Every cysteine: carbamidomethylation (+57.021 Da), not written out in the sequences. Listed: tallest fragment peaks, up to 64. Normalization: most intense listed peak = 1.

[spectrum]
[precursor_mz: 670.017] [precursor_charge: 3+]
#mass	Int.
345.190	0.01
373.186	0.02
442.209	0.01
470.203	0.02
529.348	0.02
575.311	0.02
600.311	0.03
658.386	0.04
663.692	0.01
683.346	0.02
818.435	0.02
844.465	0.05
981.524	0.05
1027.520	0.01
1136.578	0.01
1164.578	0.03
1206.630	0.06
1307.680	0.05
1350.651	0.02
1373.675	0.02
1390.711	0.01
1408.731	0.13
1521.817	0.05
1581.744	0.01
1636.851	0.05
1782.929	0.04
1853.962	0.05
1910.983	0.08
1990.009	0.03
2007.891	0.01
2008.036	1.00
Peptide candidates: {"PGAFNLTTGPAHWELLQR": "confident"}
Elemental formula: C92H138N26O25
Calculated mass: 2007.0326 Da
Protein match: Omega-amidase NIT2 (Nit2, Q9JHW2)
Location: 176-193
Termini: one end was not made by the enzyme
Residues whose order the peaks leave open: P10-A11, L15-R18
Matched peaks: 345.190: a4 | 373.186: b4 | 470.203: b5-NH3 | 529.348: y4 | 575.311: y9²⁺ | 600.311: b6 | 658.386: y5 | 683.346: b7-H2O | 818.435: y14²⁺ | 844.465: y6 | 981.524: y7 | 1027.520: b11 | 1136.578: a12 | 1164.578: b12 | 1206.630: y10 | 1307.680: y11 | 1350.651: b13 | 1390.711: y12-H2O | 1408.731: y12 | 1521.817: y13 | 1782.929: y15 | 1853.962: y16 | 1910.983: y17 | 2008.036: parent

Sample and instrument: Source species: Mus musculus. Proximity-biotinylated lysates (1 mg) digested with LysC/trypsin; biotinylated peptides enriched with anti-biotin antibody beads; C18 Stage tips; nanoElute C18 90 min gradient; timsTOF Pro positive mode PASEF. Digestion: trypsin. Measurements were performed with timsTOF Pro as the instrument. Note that fragments of known charge are reported as if singly charged.